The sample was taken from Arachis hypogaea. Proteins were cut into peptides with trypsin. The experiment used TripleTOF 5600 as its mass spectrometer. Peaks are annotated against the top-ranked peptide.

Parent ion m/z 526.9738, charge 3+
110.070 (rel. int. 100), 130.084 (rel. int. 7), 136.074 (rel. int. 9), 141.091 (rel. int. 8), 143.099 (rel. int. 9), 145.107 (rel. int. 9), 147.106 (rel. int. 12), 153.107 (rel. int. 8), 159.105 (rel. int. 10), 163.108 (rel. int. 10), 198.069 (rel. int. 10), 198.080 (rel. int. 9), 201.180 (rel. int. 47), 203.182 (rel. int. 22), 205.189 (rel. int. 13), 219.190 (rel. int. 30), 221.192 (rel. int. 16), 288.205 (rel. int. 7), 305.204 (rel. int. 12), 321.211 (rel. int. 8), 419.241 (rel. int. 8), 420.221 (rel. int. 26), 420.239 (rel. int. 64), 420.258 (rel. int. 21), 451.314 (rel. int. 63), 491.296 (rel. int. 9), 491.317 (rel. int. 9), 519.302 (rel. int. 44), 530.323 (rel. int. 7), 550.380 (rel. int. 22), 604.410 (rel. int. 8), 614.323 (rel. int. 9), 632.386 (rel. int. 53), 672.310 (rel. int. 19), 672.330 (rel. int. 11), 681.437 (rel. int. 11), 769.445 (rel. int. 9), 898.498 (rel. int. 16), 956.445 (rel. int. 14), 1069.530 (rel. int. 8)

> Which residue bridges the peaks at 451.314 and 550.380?
The step is 99.066; valine (V) has residue mass 99.068 and matches it.

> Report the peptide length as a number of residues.
8 residues long.

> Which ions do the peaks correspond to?
immonium H = 110.070, b_1 = 420.239, y_1 = 451.314, b_3 = 632.386, b_2 = 519.302, y_2 = 550.380, b_5 = 898.498, a_2 = 491.317, b_4 = 769.445

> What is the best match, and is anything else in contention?
1. (itraq8)-DVLHEMVK(itraq8) - 99%